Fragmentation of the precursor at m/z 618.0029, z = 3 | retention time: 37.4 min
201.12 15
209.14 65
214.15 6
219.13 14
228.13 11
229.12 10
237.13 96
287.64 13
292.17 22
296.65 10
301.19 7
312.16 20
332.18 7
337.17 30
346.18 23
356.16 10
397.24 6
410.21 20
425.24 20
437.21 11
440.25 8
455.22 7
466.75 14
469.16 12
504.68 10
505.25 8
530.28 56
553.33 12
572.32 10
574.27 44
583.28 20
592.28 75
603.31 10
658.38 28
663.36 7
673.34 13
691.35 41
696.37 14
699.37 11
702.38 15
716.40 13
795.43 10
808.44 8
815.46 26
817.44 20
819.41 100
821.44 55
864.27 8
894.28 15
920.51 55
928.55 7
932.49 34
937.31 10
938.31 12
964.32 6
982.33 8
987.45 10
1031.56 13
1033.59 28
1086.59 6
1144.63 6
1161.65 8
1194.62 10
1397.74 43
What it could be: {"HVPGGGSVQIVYKPVDLS": 0.99}
PTMs: none | Calculated mass: 1850.9890 Da | Error: -1.2 ppm | Explained intensity: 77% | Bond coverage: 10 of 17 | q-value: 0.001 | Species: Homo sapiens
Ions assigned: y2 (219.13); y5 (530.28); y6 (658.38); y7 (821.44); y8 (920.51); y9 (1033.59); y10 (1161.65); y16(2+) (808.44); b2 (237.13); b6 (505.25); b7 (592.28); b7(2+) (296.65); b8 (691.35); b8(2+) (346.18); b9 (819.41); b9(2+) (410.21); b10 (932.49); b10(2+) (466.75); b11 (1031.56); b12 (1194.62); b16(2+) (817.44); y2-H2O (201.12); y10-NH3 (1144.63); y10-H2O(2+) (572.32); b7-H2O (574.27); b7-H2O(2+) (287.64); b8-H2O (673.34); b8-H2O(2+) (337.17); a2 (209.14); a8 (663.36); int VQ (228.13); int DL (229.12); int YK (292.17); int PVD (312.16); int PGGGS (356.16); int PVDL (425.24); int KPVD (440.25); int PGGGSV (455.22)

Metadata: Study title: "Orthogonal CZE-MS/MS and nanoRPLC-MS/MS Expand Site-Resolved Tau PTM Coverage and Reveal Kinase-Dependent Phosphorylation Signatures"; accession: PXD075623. In terms of species, the sample is from Homo sapiens. Recombinant human tau isoforms (2N4R, 1N4R, 0N3R) were phosphorylated in vitro by different kinases (GSK3β, TTBK1, DYRK1A, CDK) or left untreated, to map kinase-specific phosphorylation, acetylation and methylation sites. Digests were analyzed by both CZE-MS/MS and nanoRPLC-MS/MS in technical triplicates, and site lists were compiled across platforms. Sample conditions: material: recombinant tau protein; treatment: GSK3β in vitro phosphorylation; tau isoform: 2N4R. Cleavage enzyme: trypsin. Spectra were acquired by HCD fragmentation; the instrument was Orbitrap Exploris 480.